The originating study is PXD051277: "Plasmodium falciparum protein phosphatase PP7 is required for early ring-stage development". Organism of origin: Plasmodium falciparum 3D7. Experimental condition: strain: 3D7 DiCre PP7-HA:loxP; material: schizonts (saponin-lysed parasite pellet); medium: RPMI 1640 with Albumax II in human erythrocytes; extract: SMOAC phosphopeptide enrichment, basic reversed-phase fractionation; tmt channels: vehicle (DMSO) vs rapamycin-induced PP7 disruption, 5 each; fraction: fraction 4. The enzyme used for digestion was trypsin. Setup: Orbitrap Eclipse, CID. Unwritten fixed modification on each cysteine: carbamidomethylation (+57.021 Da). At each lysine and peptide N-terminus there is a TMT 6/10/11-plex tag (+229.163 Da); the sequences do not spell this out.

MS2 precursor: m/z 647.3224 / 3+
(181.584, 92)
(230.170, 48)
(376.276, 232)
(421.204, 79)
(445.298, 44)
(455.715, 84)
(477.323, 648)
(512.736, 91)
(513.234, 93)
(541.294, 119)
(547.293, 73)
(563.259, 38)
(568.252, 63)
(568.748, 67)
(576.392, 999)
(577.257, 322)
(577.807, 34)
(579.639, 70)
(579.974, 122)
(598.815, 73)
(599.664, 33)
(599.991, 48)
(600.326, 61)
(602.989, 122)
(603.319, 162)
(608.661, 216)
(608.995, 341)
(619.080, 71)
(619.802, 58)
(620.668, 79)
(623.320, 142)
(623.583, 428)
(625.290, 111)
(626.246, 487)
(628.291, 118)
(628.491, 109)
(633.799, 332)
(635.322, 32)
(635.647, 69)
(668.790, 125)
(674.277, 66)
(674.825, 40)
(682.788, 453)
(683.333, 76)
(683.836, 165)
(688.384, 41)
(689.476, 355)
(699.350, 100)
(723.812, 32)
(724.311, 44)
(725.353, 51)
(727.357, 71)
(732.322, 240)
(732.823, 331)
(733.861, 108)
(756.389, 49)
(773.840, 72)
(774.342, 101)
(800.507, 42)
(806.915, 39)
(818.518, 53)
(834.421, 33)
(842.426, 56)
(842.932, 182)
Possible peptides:
- SSHADNS[Phospho]NEIVTK - 0.99
PTMs: phosphorylation on S7
Bond coverage: 8 of 12
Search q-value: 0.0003
Species: Plasmodium falciparum
Observed mass: 1938.945 Da
Order not fixed by the main ion series: S1-H3, A4-D5, S7-N8
Fragment matches:
(181.584, 92) "?"
(230.170, 48) "intact tag"
(376.276, 232) "y1"
(421.204, 79) "b6²⁺"
(445.298, 44) "?"
(455.715, 84) "b7-H3PO4²⁺"
(477.323, 648) "y2"
(512.736, 91) "b8-H3PO4²⁺"
(513.234, 93) "b8-H3PO4²⁺+i"
(541.294, 119) "b3"
(547.293, 73) "?"
(563.259, 38) "?"
(568.252, 63) "?"
(568.748, 67) "?"
(576.392, 999) "y3"
(577.257, 322) "b9-H3PO4²⁺"
(577.807, 34) "?"
(579.639, 70) "?"
(579.974, 122) "?"
(598.815, 73) "?"
(599.664, 33) "?"
(599.991, 48) "?"
(600.326, 61) "?"
(602.989, 122) "?"
(603.319, 162) "?"
(608.661, 216) "?"
(608.995, 341) "?"
(619.080, 71) "?"
(619.802, 58) "?"
(620.668, 79) "?"
(623.320, 142) "?"
(623.583, 428) "?"
(625.290, 111) "?"
(626.246, 487) "b9²⁺"
(628.291, 118) "?"
(628.491, 109) "?"
(633.799, 332) "b10-H3PO4²⁺"
(635.322, 32) "?"
(635.647, 69) "?"
(668.790, 125) "?"
(674.277, 66) "b10-NH3²⁺"
(674.825, 40) "?"
(682.788, 453) "b10²⁺"
(683.333, 76) "b11-H3PO4²⁺"
(683.836, 165) "?"
(688.384, 41) "?"
(689.476, 355) "y4"
(699.350, 100) "?"
(723.812, 32) "b11-NH3²⁺"
(724.311, 44) "b11-NH3²⁺+i"
(725.353, 51) "?"
(727.357, 71) "b5"
(732.322, 240) "b11²⁺"
(732.823, 331) "b11²⁺+i"
(733.861, 108) "b12-H3PO4²⁺"
(756.389, 49) "?"
(773.840, 72) "b12-H2O²⁺"
(774.342, 101) "b12-H2O²⁺+i"
(800.507, 42) "y5-H2O"
(806.915, 39) "?"
(818.518, 53) "y5"
(834.421, 33) "?"
(842.426, 56) "?"
(842.932, 182) "?"